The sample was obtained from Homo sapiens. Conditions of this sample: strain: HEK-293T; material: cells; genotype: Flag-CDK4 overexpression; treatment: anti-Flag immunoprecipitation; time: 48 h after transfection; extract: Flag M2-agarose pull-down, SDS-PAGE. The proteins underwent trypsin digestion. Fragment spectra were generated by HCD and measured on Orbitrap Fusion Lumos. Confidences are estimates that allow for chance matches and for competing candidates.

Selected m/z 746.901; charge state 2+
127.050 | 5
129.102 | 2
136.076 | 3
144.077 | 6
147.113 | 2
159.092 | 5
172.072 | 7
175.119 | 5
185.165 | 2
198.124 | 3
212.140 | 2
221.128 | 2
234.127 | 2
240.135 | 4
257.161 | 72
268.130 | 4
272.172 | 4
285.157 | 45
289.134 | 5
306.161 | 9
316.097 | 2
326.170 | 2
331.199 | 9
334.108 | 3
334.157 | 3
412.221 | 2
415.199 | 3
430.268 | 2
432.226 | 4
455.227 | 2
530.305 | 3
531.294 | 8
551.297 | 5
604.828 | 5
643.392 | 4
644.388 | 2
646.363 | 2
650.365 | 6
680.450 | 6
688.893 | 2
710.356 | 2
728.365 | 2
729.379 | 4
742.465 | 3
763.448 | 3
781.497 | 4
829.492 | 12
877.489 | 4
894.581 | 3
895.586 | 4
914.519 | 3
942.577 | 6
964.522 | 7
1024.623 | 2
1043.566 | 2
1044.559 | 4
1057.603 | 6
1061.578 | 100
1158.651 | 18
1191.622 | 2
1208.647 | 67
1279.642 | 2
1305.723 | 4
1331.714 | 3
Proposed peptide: [Carbamidomethyl]-NIFPSNLVSAAFR [likely]
Measured neutral mass: 1491.787 Da
Fragment matches:
- y1+, 175.119
- y5+, 551.297
- y6+, 650.365
- y7+, 763.448
- y8+, 877.489
- y9+, 964.522
- y10+, 1061.578
- y10++, 531.294
- y11+, 1208.647
- y11++, 604.828
- b1+, 172.072
- b2+, 285.157
- b3+, 432.226
- y10-H2O+, 1043.566
- y10-NH3+, 1044.559
- y11-NH3+, 1191.622
- b2-NH3+, 268.130
- b3-NH3+, 415.199
- a1+, 144.077
- a2+, 257.161
- PSNL internal, 412.221